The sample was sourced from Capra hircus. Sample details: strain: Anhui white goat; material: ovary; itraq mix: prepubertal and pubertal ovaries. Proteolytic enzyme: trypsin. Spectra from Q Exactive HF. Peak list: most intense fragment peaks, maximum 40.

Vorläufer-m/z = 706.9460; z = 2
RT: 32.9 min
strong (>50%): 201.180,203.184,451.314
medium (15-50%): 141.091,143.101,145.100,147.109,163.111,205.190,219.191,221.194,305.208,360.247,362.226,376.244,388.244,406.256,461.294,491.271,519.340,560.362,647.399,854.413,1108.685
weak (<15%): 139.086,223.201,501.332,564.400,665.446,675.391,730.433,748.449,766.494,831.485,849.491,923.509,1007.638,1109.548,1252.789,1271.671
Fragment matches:
406.256,b1
451.314,y1
501.332,b2-H2O
519.340,b2
564.400,y2
647.399,b3
665.446,y3
730.433,b4-H2O
748.449,b4
766.494,y4
831.485,b5-H2O
849.491,b5
1007.638,y6
Proposed sequence: [iTRAQ8plex]-TLQTTLK[iTRAQ8plex] (prob. 99%)
Mods: an iTRAQ 8-plex tag on the N-terminus and an iTRAQ 8-plex tag on K7; Formula: C49[13C]14H113N15[15N]2O18; Precursor error: -6.0 ppm; Intensity explained: 27%; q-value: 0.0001; Measured neutral mass: 1411.877 Da